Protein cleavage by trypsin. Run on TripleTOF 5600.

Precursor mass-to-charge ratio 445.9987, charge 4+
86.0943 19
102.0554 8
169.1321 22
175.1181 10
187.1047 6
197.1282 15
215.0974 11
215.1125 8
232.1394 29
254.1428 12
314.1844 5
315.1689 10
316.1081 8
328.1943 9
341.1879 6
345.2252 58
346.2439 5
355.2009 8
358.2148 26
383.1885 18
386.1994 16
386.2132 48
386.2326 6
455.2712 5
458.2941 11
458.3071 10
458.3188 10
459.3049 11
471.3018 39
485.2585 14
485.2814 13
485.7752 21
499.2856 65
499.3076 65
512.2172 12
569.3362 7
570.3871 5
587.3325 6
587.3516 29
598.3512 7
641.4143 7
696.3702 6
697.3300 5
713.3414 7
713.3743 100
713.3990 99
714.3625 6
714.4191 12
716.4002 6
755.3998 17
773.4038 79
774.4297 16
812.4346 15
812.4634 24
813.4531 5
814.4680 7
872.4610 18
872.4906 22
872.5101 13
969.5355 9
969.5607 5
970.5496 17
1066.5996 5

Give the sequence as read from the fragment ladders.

The 4+ precursor ion, m/z 445.9987, has neutral mass 1779.966 Da.

y ladder as read from the C-terminus, with water plus a proton (19.018) as the base:
y1 175.1181: +156.1003 = R
y2 232.1394: +57.0213 = G
y3 345.2252: +113.0858 = L/I
y4 458.3071: +113.0819 = L/I
y5 587.3516: +129.0445 = E
y6 716.4002: +129.0486 = E
y7 773.4038: +57.0036 = G
y8 872.4906: +99.0868 = V
y9 969.5355: +97.0449 = P
Gap from the last y ion to MH+: 811.44 = a gap of unknown composition

b series, N-terminal end first, starting from the mass of a proton (1.007):
b 386.2132: +385.2059 = a gap of unknown composition
b 499.3076: +113.0944 = L/I
b 713.3990: +214.0914 = tentatively D + V, order unknown
b 812.4634: +99.0644 = V

Result: [385.2059]L[214.0914]VPVGEELLGR, incomplete where a mass is shown. L = Leu or Ile.

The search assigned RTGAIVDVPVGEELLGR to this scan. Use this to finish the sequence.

RTGA weighs 385.207, for the gap of 385.2059.
VD weighs 214.095, for the gap of 214.0914.
Whole peptide: calculated 1779.984 Da, measured 1779.966.

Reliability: 99%
Fragment annotation:
175.1181 → y1
232.1394 → y2
345.2252 → y3
458.3071 → y4
587.3516 → y5
716.4002 → y6
773.4038 → y7
872.4906 → y8
969.5355 → y9
485.2814 → y9^2+
386.2132 → b4
499.3076 → b5
713.3990 → b7
812.4634 → b8
215.1125 → y2-NH3
328.1943 → y3-NH3
569.3362 → y5-H2O
755.3998 → y7-H2O
696.3702 → b7-NH3
471.3018 → a5
169.1321 → int VP-CO
197.1282 → int VP
485.2585 → int EELL
86.0943 → L/I immonium
102.0554 → E immonium